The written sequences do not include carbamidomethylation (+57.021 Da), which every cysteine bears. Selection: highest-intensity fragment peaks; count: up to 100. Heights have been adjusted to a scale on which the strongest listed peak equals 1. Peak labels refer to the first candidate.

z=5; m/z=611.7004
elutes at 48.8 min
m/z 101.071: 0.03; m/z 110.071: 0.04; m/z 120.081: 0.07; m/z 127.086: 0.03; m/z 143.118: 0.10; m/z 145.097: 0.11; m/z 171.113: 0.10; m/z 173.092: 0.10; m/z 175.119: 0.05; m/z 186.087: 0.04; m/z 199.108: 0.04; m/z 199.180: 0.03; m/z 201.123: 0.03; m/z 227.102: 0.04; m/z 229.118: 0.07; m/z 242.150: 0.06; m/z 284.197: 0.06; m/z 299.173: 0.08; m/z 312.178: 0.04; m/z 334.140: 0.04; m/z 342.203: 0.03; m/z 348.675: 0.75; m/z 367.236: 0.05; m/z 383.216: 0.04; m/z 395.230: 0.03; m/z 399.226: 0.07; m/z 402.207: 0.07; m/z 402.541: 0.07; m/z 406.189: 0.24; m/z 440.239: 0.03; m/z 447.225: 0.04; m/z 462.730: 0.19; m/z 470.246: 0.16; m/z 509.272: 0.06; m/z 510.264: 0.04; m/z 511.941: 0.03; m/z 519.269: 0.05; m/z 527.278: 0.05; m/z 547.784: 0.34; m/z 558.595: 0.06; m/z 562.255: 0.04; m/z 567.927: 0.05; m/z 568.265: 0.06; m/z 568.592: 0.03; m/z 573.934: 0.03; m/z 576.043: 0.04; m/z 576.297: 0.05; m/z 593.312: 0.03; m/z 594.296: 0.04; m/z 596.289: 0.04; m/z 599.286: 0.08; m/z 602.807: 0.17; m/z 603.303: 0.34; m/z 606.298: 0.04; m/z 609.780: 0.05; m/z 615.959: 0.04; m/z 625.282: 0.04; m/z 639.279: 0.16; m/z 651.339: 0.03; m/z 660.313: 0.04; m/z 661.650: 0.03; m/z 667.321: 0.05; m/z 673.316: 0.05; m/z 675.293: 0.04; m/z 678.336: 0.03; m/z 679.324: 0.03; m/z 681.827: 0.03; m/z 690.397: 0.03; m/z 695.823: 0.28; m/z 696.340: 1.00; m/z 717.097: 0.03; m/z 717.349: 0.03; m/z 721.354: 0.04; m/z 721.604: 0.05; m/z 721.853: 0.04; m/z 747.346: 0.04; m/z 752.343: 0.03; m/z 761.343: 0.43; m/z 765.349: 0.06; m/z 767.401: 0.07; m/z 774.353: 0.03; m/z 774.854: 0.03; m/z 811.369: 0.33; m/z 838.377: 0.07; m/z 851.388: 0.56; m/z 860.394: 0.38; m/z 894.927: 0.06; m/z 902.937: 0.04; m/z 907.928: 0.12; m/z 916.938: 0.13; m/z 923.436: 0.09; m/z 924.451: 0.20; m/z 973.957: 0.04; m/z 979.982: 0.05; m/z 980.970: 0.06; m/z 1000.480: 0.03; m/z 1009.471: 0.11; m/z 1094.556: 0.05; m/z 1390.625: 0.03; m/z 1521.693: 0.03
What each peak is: y6 (696.340), y6++ (348.675), b15-H2O++ (851.388), b13++ (761.343), b15++ (860.394), y11-NH3++ (603.303), y10++ (547.784), y7 (811.369), b12++ (695.823), y7++ (406.189), y8 (924.451), y8++ (462.730), y11-H2O++ (602.807), y4 (470.246), b11++ (639.279), b16++ (916.938), b16-H2O++ (907.928), b18++ (1009.471), a2 (145.097), b2 (173.092), int. GL (171.113), int. GL-CO (143.118), int. LQG (299.173), y5 (599.286), int. GLLD (399.226), int. LD (229.118), immonium F (120.081), y14++ (767.401), int. GLL (284.197), int. LQ (242.150), b17++ (980.970), b18+++ (673.316), y1 (175.119), y9++ (519.269), y10 (1094.556), y3 (383.216), int. PE (227.102), int. QG (186.087), immonium H (110.071), int. PT (199.108), y9-H2O++ (510.264), y2 (312.178), y14+++ (511.941), b18-H2O++ (1000.480), y6-NH3 (679.324), b13-H2O++ (752.343), immonium Q (101.071), int. LLD (342.203), b13 (1521.693), int. LD-CO (201.123), y16+++ (593.312), b15+++ (573.934), b12 (1390.625), y6-H2O (678.336)
Candidate: ATGDERFYAEHLMPTLQGLLDPESAHR [0.99]
Precursor mass error: -0.3 ppm
Cleavages seen: 16 of 26
Observed mass: 3053.466 Da
Stretches of unproven order: A1-T2, G3-H11, P14-T15

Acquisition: Sample details: run type: standard. Peptide fragmentation: HCD. The peptides are synthetic standards.